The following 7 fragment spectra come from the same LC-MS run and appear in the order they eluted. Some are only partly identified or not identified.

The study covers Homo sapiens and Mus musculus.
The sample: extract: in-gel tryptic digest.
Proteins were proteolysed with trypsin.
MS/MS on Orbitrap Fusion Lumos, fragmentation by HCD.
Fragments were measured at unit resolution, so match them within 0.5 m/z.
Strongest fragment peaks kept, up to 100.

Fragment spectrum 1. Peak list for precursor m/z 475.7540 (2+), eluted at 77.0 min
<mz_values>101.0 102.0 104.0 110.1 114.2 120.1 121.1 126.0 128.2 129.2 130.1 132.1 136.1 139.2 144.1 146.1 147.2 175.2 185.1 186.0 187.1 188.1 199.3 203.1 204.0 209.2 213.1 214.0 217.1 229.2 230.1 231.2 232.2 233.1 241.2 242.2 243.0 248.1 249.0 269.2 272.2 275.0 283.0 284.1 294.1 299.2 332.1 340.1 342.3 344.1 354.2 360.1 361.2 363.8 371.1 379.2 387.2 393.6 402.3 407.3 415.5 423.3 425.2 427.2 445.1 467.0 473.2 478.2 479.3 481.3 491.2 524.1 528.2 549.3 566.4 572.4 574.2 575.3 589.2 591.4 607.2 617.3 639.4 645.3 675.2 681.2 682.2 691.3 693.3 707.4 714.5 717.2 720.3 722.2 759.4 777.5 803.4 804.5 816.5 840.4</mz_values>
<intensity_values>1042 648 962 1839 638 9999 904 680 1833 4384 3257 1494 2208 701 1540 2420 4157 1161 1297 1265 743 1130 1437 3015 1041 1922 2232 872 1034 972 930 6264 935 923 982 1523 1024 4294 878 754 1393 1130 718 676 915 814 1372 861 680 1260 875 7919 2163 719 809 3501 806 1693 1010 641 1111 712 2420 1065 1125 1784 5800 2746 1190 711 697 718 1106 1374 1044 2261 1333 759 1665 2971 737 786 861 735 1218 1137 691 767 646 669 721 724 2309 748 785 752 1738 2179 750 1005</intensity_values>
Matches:
- (+26)-FGELVMTK, probability 0.90
Share of listed intensity explained: 48% | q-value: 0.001 | From protein: Trifunctional enzyme subunit alpha, mitochondrial (HADHA, P40939) | Measured neutral mass: 949.493 Da
Ion assignments: imm. F at 120.1, b3 at 360.1, b2 at 231.2, b4 at 473.2, y1-H2O at 129.2, y2 at 248.1, y1 at 147.2, y3 at 379.2, a2 at 203.1, y5 at 591.4, y4 at 478.2, a1 at 146.1, y6 at 720.3, b5 at 572.4, b2-H2O at 213.1, b7 at 804.5, b3+i at 361.2, precursor-H2O^2 at 467.0, a3 at 332.1, y4+i at 479.3, imm. M at 104.0, y7-H2O at 759.4, y7 at 777.5, b3-H2O at 342.3

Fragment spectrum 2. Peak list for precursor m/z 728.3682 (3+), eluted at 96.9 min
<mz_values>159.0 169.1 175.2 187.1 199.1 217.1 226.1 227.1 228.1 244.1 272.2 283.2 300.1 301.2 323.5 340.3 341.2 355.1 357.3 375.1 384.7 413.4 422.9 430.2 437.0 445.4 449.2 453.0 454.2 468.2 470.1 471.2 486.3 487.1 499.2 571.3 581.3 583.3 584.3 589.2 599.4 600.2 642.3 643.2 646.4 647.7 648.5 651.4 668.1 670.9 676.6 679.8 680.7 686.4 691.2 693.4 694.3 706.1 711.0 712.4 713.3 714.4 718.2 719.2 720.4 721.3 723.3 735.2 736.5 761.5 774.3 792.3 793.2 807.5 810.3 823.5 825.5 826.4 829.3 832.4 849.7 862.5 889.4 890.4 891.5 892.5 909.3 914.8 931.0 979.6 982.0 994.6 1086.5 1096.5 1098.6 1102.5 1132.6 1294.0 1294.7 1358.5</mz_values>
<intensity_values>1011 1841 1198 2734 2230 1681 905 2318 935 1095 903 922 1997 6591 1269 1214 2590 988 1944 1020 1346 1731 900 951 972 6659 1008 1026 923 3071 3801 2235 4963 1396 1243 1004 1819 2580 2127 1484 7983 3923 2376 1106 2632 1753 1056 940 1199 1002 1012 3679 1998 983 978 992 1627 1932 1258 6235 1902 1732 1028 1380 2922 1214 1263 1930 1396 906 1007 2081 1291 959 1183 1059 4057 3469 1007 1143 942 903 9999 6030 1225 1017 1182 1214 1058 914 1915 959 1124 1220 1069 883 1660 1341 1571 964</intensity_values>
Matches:
- (ac)-SGLGELILPENEPGSSIM(ox)PGK, probability 0.85
Formula: C94H155N23O34S | Share of listed intensity explained: 47% | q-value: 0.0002 | Measured neutral mass: 2182.083 Da
Ion assignments: y9 at 889.4, b6 at 599.4, y9^2 at 445.4, y3 at 301.2, b7 at 712.4, y9+i at 890.4, b5 at 486.3, b8 at 825.5, b6+i at 600.2, y13^2 at 679.8, b5-H2O at 468.2, b2 or y2-NH3 at 187.1, b11^2 at 583.3, y8 at 792.3, b3 at 300.1, b7+i at 713.3, b2-H2O at 169.1, b6-H2O at 581.3, y11 at 1132.6, b12 at 1294.7, b5+i at 487.1, y14^2 at 736.5, y8+i at 793.2, y4-H2O at 430.2, y16^2 at 849.7, y3-H2O at 283.2, a3 at 272.2

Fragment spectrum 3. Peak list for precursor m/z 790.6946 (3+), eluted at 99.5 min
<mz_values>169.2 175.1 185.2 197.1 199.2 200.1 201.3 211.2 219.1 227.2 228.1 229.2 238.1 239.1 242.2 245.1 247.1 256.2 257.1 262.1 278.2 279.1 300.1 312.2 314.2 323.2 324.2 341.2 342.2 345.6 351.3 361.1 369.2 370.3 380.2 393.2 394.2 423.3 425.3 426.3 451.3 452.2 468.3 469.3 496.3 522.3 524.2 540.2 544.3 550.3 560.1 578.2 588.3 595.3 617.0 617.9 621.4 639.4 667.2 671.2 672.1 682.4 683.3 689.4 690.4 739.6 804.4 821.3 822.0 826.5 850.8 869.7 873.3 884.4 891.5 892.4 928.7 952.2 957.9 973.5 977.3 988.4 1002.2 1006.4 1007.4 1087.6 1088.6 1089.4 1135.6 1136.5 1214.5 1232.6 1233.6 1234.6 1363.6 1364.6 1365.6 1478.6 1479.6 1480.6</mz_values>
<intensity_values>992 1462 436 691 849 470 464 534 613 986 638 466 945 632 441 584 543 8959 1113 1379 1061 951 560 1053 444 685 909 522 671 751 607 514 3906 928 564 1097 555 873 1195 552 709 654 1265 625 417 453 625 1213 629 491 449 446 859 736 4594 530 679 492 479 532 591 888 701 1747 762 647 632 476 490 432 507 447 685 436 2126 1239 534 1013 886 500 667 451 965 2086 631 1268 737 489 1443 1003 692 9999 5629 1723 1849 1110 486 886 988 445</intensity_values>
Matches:
- (ac)-VNIVFNYDMPEDSDTYLHR, probability 0.85
Formula: C105H152N26O35S | Share of listed intensity explained: 54% | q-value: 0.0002 | Measured neutral mass: 2369.062 Da
Ion assignments: y10 at 1232.6, b2 at 256.2, y10+i at 1233.6, y10^2 at 617.0, b3 at 369.2, y7 at 891.5, y8 at 1006.4, y11 at 1363.6, y5 at 689.4, y1 at 175.1, y9 at 1135.6, b4 at 468.3, y3 at 425.3, y2 at 312.2, y15^2 at 952.2, y9+i at 1136.5, b12 at 1479.6, b2-H2O at 238.1, b3+i at 370.3, y11^2 at 682.4, y12 at 1478.6, y4 at 588.3, y5+i at 690.4, b4-NH3 at 451.3, y6 at 804.4, a3 at 341.2, b16^2 at 973.5, b12+i at 1480.6

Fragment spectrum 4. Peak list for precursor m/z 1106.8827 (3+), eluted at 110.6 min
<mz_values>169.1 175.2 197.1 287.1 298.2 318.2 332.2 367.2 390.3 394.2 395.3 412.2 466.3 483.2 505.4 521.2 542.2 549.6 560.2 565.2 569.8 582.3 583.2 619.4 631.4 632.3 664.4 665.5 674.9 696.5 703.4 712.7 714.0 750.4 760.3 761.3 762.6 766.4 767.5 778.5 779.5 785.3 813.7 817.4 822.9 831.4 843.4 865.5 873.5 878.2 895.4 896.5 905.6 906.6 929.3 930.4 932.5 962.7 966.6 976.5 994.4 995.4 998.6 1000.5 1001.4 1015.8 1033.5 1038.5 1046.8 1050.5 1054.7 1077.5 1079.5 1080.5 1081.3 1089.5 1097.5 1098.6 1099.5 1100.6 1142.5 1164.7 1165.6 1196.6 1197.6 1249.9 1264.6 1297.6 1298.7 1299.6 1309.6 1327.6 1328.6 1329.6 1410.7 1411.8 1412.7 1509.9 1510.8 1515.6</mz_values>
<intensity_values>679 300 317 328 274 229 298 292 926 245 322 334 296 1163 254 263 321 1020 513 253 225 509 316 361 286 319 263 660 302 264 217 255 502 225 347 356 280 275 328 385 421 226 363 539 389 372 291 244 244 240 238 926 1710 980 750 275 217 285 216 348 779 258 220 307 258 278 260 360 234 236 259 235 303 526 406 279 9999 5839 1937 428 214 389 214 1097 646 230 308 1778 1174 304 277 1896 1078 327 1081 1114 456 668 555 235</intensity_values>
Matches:
- (ac)-M(ox)KEIAEAYLGYPVTNAVITVPAYFNDSQR, probability 0.85
Formula: C150H228N36O47S | Share of listed intensity explained: 61% | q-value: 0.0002 | From protein: Heat shock 70 kDa protein 1A (HSPA1A, P0DMV8) | Measured neutral mass: 3317.626 Da
Ion assignments: y9 at 1097.5, y9+i at 1098.6, b11 at 1327.6, y11 at 1297.6, b16^2 at 905.6, y11+i at 1298.7, y12+i at 1411.8, y10 at 1196.6, y12 at 1410.7, b11+i at 1328.6, y9^2 at 549.6, y3 at 390.3, b16-H2O^2 at 896.5, y7 at 929.3, y13 at 1509.9, y10+i at 1197.6, y13+i at 1510.8, y9-NH3 at 1080.5, b4 at 560.2, y9-NH3+i at 1081.3, b10 at 1164.7, b7 at 831.4, y5 at 619.4, b8-H2O at 976.5, b6 at 760.3, y8 at 1000.5, y1 at 175.2, b5 at 631.4, b11-H2O at 1309.6, y6 at 766.4, y7+i at 930.4, y4 at 505.4, b2 at 318.2, b10+i at 1165.6

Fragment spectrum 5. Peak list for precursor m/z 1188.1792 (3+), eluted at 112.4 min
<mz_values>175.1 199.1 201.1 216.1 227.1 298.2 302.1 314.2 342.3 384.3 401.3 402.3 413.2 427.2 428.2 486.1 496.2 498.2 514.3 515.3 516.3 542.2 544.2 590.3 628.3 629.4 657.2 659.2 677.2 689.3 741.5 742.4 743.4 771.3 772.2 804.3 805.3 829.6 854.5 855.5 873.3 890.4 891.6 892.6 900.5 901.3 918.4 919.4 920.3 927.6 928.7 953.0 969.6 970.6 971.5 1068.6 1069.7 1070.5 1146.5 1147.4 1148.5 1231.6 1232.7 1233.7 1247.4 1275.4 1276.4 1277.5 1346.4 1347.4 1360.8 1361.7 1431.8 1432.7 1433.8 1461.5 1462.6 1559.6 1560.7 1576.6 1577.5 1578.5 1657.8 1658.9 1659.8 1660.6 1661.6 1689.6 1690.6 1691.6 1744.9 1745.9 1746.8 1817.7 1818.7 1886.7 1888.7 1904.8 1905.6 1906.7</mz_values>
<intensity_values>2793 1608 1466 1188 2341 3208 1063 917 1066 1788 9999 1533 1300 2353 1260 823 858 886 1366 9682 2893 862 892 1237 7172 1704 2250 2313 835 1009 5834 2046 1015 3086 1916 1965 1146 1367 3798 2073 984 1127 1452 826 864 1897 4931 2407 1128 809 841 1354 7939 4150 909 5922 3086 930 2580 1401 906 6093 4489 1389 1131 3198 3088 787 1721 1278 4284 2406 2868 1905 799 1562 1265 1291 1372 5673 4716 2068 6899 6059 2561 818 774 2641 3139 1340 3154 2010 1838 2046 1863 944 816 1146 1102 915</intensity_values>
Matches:
- HDDSSDNFC(nem)EADDIQSPEAEYVDLLLNPER at M+1, probability 0.99
Formula: C150H221N39O60S | Share of listed intensity explained: 75% | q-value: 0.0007 | From protein: ERO1-like protein alpha (ERO1A, Q96HE7) | Measured neutral mass: 3561.516 Da (M+1 peak)
Ion assignments: y3 at 401.3, y4 at 515.3, y8 at 969.6, y5 at 628.3, y14 at 1657.8, y10 at 1231.6, y14+i at 1658.9, y9 at 1068.6, y6 at 741.5, b13 at 1576.6, b8 at 918.4, b13+i at 1577.5, y10+i at 1232.7, y11 at 1360.8, y8+i at 970.6, y7 at 854.5, b10 at 1275.4, y15 at 1744.9, b14+i at 1690.6, b10+i at 1276.4, b7 at 771.3, y9+i at 1069.7, y4+i at 516.3, y12 at 1431.8, y1 at 175.1, b14 at 1689.6, b9 at 1146.5, b8+i at 919.4, y11+i at 1361.7, b6 at 657.2, y7+i at 855.5, y6+i at 742.4, b15 at 1817.7, y15+i at 1745.9, b7+i at 772.2, y12+i at 1432.7, b8-NH3 at 901.3, b15+i at 1818.7, y5+i at 629.4, b12 at 1461.5, y3+i at 402.3, y3^2 at 201.1, b9+i at 1147.4, y13 at 1560.7, y14^2 at 829.6, b16^2 at 953.0, b12+i at 1462.6, b16 at 1904.8, b21^2 or a10 at 1247.4, a8 at 890.4, b16+i at 1905.6, y15^2 at 873.3, b16-H2O at 1886.7, b15-H2O^2 at 900.5, b5 at 542.2

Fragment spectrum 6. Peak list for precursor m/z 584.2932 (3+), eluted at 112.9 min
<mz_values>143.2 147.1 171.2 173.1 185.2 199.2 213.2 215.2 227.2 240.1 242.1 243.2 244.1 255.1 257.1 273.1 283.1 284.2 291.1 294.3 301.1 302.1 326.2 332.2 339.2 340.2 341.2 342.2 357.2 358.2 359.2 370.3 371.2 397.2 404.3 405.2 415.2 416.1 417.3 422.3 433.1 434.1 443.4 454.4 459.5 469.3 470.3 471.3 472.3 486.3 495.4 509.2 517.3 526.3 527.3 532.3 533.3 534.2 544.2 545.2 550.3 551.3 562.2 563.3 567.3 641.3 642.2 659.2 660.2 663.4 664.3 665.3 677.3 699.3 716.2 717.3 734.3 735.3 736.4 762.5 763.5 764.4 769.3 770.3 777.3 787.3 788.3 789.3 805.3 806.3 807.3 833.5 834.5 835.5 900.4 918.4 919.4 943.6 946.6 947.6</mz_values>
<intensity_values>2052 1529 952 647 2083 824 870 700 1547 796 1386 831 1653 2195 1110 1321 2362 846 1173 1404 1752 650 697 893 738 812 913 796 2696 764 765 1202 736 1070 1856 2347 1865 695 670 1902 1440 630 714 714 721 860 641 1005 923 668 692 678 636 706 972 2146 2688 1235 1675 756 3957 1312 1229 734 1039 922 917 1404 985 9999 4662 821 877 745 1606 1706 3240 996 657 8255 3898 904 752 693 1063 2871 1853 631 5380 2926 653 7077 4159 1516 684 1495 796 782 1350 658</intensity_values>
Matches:
- (ac)-EFNEDGALAVLQQFK, probability 0.70
Measured neutral mass: 1749.858 Da
Ion assignments: y5 at 663.4, y6 at 762.5, y7 at 833.5, b7 at 805.3, y5+i at 664.3, y7+i at 834.5, y4 at 550.3, y6+i at 763.5, b6 at 734.3, b7+i at 806.3, b7-H2O at 787.3, y4-NH3 at 533.3, a3 or y3-NH3 at 405.2, y4-H2O at 532.3, y3 at 422.3, b3-H2O at 415.2, y3-H2O at 404.3, b7-H2O+i at 788.3, b2-H2O at 301.1, b4-H2O at 544.2, b6-H2O at 716.2, y1 at 147.1, b8 at 918.4, b3 at 433.1, y2 at 294.3, b5-H2O at 659.2, y8 at 946.6, y4+i at 551.3, y4-NH3+i at 534.2, b4 at 562.2, b6+i at 735.3, y5^2 at 332.2, b5 at 677.3, b8+i at 919.4, b9^2 at 495.4, b8-H2O at 900.4, y9^2 at 509.2, b9-H2O^2 at 486.3, y8+i at 947.6

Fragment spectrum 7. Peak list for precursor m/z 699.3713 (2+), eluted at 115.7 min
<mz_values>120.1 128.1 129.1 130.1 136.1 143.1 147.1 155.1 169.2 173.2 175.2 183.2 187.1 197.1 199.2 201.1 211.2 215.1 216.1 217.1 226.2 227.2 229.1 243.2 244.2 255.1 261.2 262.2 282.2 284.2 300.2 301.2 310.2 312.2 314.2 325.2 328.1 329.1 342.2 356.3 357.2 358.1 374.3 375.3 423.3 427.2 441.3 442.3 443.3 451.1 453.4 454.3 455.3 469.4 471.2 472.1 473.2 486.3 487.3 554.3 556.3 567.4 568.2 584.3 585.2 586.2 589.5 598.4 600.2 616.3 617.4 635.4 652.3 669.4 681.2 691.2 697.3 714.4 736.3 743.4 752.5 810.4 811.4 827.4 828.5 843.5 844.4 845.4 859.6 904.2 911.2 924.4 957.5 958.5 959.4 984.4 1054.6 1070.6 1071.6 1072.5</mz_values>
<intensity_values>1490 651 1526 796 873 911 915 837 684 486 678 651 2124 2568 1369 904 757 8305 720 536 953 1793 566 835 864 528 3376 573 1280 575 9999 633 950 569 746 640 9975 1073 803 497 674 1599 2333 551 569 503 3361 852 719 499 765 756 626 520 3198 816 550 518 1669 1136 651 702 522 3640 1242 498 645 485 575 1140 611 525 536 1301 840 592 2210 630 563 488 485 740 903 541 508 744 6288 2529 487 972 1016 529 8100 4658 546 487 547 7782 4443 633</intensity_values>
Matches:
- (ac)-DGIILC(nem)ELINK, probability 0.75
Measured neutral mass: 1396.728 Da
Ion assignments: a3 at 300.2, b3 at 328.1, b2 at 215.1, y7 at 957.5, y8 at 1070.6, y6 at 844.4, y7+i at 958.5, y8+i at 1071.6, y2 at 261.2, b4 at 441.3, b2-H2O at 197.1, y6+i at 845.4, y3 at 374.3, a2 at 187.1, y4 at 487.3, y1-H2O at 129.1, y5 at 616.3, b5 at 554.3, b3-H2O at 310.2, y1 at 147.1, y2-NH3 at 244.2, b4+i at 442.3, y2-H2O at 243.2, y5+i at 617.4, b4-H2O at 423.3, y3+i at 375.3, y6-NH3 at 827.4, y4-H2O at 469.4, y3-H2O at 356.3, y5-H2O at 598.4